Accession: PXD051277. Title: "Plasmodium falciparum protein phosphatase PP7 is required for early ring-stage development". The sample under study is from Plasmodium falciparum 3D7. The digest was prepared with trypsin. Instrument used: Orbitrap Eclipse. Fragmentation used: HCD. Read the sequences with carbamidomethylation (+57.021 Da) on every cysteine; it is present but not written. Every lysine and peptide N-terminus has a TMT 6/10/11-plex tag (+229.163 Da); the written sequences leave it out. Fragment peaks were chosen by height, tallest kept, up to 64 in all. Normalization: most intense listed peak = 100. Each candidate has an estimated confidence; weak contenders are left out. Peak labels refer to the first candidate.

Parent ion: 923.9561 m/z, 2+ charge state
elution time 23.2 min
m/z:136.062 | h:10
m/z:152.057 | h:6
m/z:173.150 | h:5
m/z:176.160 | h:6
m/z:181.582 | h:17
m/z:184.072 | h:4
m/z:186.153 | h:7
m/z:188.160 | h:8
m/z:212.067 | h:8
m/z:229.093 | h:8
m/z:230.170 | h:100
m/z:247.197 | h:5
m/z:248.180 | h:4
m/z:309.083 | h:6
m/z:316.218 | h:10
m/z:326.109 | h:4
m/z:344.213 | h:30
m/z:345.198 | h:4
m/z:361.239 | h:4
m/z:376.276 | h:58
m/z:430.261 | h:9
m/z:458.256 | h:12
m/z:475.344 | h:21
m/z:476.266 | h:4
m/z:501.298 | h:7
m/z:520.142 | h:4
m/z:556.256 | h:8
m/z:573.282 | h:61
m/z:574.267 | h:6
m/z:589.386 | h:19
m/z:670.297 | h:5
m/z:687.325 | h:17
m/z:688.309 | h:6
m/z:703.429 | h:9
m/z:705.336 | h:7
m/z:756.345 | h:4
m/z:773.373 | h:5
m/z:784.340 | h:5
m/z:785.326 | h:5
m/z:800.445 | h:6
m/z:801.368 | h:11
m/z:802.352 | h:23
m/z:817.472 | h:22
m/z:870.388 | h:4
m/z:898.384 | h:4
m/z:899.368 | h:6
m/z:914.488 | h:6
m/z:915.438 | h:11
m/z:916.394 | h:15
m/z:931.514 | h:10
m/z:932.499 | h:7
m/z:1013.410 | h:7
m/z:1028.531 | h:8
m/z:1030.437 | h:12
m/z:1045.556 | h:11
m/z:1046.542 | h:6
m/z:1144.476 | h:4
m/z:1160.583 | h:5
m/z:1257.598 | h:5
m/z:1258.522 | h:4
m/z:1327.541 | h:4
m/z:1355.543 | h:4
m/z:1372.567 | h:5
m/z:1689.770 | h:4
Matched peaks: 229.093: int NN; 230.170: intact tag; 316.218: a1; 344.213: b1; 376.276: y1; 430.261: a2; 458.256: b2; 475.344: y2; 556.256: b3-NH3; 573.282: b3; 589.386: y3; 670.297: b4-NH3; 687.325: b4; 703.429: y4; 784.340: b5-H2O; 785.326: b5-NH3; 800.445: y5-NH3; 802.352: b5; 817.472: y5; 898.384: b6-H2O; 899.368: b6-NH3; 914.488: y6-NH3; 915.438: precursor-NH3++; 916.394: b6; 931.514: y6; 1013.410: b7-NH3; 1028.531: y7-NH3; 1030.437: b7; 1045.556: y7; 1144.476: b8; 1160.583: y8; 1257.598: y9-NH3; 1258.522: b9; 1355.543: b10-NH3; 1372.567: b10
Proposed sequence: NNDNDNNNNNVK, 0.55; alternatively NNDNDNNNNVNK, 0.20
The peaks leave doubt about the order of one residue pair.